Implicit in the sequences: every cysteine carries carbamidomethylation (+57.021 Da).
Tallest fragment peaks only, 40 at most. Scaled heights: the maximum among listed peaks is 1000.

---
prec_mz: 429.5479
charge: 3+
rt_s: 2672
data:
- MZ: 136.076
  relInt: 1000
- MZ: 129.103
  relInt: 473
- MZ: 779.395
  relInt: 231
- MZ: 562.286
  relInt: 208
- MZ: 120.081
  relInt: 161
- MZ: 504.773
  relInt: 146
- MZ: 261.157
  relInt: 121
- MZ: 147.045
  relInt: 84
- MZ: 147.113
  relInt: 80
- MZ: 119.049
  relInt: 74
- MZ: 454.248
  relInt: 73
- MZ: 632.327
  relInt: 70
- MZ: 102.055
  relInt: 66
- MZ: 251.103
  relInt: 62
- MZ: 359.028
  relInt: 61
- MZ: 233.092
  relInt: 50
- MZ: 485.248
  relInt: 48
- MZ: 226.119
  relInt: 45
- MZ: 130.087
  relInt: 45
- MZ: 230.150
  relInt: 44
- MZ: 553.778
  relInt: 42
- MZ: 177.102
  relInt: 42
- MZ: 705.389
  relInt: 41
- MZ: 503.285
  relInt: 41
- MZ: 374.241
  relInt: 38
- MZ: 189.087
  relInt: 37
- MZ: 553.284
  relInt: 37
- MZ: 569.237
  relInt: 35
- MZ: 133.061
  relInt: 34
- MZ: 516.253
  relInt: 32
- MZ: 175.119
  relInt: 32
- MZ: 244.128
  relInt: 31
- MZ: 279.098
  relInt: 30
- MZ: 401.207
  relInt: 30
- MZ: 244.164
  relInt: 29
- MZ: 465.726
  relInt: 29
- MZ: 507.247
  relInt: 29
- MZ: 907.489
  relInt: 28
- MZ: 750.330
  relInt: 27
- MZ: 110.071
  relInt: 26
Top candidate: YDTKFEEINK
Estimated probability: 0.99
PTMs: none | Formula: C58H87N13O20 | Monoisotopic mass: 1285.6190 Da | Explained intensity: 79% | Cleavages seen: 9 of 9 | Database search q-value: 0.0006 | Peptide ends: one end was not made by the enzyme | Order taken from the database: none
Labelled peaks:
147.113  y1
261.157  y2
374.241  y3
503.285  y4
632.327  y5
779.395  y6
907.489  y7
454.248  y7²⁺
504.773  y8²⁺
562.286  y9²⁺
279.098  b2
129.103  y1-H2O
130.087  y1-NH3
244.128  y2-NH3
553.284  y9-H2O²⁺
553.778  y9-NH3²⁺
251.103  a2
230.150  TK internal
102.055  E immonium
120.081  F immonium
136.076  Y immonium

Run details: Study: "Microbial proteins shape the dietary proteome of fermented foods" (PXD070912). Conditions of this sample: material: tempeh; extract: SDS lysate, S-Trap tryptic peptides. The proteins had been digested by trypsin. MS instrument: Orbitrap Exploris 480 | fragmentation: HCD.